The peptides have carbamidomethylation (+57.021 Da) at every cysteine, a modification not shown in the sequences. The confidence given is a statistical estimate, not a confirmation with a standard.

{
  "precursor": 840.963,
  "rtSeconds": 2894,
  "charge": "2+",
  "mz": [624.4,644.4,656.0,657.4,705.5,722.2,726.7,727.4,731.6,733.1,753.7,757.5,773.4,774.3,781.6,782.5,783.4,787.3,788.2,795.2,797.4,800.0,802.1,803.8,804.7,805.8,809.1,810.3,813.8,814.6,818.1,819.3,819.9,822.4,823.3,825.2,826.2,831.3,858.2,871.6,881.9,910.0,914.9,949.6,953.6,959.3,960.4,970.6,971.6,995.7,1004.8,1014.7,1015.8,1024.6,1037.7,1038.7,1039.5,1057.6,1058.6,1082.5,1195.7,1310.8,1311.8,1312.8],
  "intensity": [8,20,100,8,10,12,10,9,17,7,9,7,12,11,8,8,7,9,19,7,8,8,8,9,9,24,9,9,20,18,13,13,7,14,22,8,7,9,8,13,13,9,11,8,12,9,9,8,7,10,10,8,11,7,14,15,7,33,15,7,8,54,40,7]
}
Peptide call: GVN(deam)VPGVSVNLPGITEK
Estimated confidence: strong
Alternative assignments: n/a
Chemical formula: C74H125N19O25
Calculated mass: 1679.9094 Da
Share of listed intensity explained: 40%
Organism: Bacillus subtilis
Precursor neutral mass: 1679.911 Da
Residues whose order the peaks leave open: G1-N3, P5-V7, P12-K17
Peak identities:
| m/z | ion |
|---|---|
| 624.4 | b7 |
| 644.4 | y6 |
| 656.0 | y13^2 |
| 705.5 | y14^2 |
| 757.5 | y7 |
| 782.5 | a9 |
| 871.6 | y8 |
| 953.6 | y9-NH3 |
| 970.6 | y9 |
| 1037.7 | b11 |
| 1057.6 | y10 |
| 1058.6 | y10 isotope |
| 1195.7 | y12-H2O |
| 1310.8 | y13 |
| 1311.8 | y13 isotope |

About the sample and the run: Source organism: Bacillus subtilis subsp. subtilis str. 168. The sample: strain: 168 trp+; material: cells (intracellular proteins); extract: Lys-C digest; method: LTQ Orbitrap Elite, CID. Frag. method: CID. Fragment m/z values are accurate only to about 0.5.